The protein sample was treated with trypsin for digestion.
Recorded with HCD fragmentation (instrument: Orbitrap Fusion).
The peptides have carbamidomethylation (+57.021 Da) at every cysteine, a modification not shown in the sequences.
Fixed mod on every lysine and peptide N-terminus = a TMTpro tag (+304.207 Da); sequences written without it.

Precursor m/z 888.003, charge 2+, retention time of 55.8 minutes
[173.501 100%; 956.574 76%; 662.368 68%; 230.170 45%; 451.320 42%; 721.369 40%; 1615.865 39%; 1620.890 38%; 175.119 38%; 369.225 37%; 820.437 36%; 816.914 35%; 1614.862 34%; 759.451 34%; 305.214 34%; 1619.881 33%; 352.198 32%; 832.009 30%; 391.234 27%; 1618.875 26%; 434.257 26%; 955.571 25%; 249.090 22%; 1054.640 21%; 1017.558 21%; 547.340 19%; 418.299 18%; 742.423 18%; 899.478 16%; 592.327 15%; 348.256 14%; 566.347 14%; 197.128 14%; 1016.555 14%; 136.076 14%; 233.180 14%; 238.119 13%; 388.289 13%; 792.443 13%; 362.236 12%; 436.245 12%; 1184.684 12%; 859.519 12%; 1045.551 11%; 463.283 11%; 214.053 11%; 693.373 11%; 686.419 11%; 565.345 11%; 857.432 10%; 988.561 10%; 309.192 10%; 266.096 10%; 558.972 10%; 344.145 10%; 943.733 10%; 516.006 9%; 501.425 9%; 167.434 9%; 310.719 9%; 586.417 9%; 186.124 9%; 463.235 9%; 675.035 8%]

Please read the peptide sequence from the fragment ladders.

Precursor record: m/z 888.003 | charge 2+ | neutral mass 1773.991 Da.

We read the y series from the C-terminus, starting from water plus a proton (19.018):
y1 175.119: +156.101 = R
y3 369.225: +194.106 = a gap consistent with P + P
y5 565.345: +196.120 = a gap consistent with P + V
y7 759.451: +194.106 = a gap consistent with P + P
y9 955.571: +196.120 = a gap consistent with P + V
y10 1054.640: +99.069 = V
End of the y ladder to MH+: 720.36 = an unread stretch

Series: b; read from: N-terminus; start: a proton (1.007):
b1 362.236: +361.229 = G with the terminal +304.21
b2 463.283: +101.047 = T
b3 592.327: +129.044 = E
b4 721.369: +129.042 = E
b5 820.437: +99.068 = V
b7 1016.555: +196.118 = a gap consistent with P + V

Result: GTEEV(196.118 Da)(194.106 Da)(196.120 Da)(194.106 Da)R, incomplete where a mass is shown.

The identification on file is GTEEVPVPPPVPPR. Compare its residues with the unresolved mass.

PV weighs 196.121, for the gap of 196.118.
PP weighs 194.106, for the gap of 194.106.
PV weighs 196.121, for the gap of 196.120.
PP weighs 194.106, for the gap of 194.106.
The whole peptide comes to 1773.995 Da, against 1773.991 measured.

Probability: 0.99
Fragment assignments:
- 175.119: y1
- 369.225: y3
- 565.345: y5
- 759.451: y7
- 955.571: y9
- 1054.640: y10
- 362.236: b1
- 463.283: b2
- 592.327: b3
- 721.369: b4
- 820.437: b5
- 1016.555: b7
- 352.198: y3-NH3
- 742.423: y7-NH3
- 899.478: b6-H2O
- 693.373: a4
- 792.443: a5
- 988.561: a7
- 391.234: internal-PVPP
- 305.214: cleaved tag